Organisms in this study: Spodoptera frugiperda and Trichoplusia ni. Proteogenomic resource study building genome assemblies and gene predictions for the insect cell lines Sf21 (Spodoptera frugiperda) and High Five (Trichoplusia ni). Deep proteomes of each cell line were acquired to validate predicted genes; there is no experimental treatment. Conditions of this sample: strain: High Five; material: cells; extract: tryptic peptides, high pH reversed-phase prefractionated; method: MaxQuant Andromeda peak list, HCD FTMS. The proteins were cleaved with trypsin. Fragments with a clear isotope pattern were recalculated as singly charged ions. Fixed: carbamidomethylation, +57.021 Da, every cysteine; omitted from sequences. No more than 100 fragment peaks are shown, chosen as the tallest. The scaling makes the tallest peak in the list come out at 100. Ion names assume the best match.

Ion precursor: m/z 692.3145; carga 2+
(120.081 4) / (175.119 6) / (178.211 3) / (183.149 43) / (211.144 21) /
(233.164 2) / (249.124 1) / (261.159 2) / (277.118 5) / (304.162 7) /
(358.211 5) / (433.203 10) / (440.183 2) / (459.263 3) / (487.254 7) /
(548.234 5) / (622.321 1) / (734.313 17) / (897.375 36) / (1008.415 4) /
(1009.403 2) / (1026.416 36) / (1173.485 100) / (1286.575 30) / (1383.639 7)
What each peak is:
120.081	imm(F)
175.119	y1
183.149	a2
211.144	b2
233.164	int. LF-CO
249.124	int. FE-CO
261.159	int. LF
277.118	int. FE
304.162	y2
358.211	b3
433.203	y3
440.183	y6-H2O^2+
459.263	a4
487.254	b4
548.234	y4
734.313	y5
897.375	y6
1008.415	y7-H2O
1026.416	y7
1173.485	y8
1286.575	y9
Match: PLFEYWDEER (prob. 0.99)
Modified residues: none
Error: +0.1 ppm
Intensity explained: 96%
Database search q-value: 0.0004
Neutral mass: 1382.614 Da
Residues whose order the peaks leave open: none